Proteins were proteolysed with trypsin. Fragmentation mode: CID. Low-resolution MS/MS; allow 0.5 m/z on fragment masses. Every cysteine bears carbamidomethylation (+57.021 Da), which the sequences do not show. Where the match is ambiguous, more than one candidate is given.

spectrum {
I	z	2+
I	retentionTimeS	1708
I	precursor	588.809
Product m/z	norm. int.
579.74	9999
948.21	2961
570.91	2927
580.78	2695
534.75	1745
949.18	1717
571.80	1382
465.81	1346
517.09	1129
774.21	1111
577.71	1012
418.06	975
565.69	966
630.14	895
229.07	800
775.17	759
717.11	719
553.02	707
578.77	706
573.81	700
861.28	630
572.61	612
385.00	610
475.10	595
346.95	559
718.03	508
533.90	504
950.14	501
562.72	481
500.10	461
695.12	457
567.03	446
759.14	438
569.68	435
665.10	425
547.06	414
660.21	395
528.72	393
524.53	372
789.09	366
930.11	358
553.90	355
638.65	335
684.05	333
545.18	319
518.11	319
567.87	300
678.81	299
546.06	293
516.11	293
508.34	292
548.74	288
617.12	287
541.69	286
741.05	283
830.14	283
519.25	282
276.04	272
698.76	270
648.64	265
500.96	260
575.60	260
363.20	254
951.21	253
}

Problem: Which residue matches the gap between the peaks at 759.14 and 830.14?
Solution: The two peaks differ by 71.00; this matches alanine (A), residue mass 71.04.

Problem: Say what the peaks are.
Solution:
276.04 → y2
346.95 → y3
418.06 → y4
517.09 → y5
630.14 → y6
717.11 → y7
774.21 → y8
861.28 → y9
948.21 → y10
229.07 → b2
547.06 → b6
660.21 → b7
759.14 → b8
830.14 → b9
500.10 → y5-NH3
385.00 → b4-H2O
579.74 → p-H2O++
518.11 → y5 iso1
949.18 → y10 iso1

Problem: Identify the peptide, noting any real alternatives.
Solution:
* IDSSGSIVAAEK - secure

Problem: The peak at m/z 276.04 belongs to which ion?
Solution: The peak at m/z 276.04 belongs to y2, i.e. the last 2 residues (EK), charge 1+.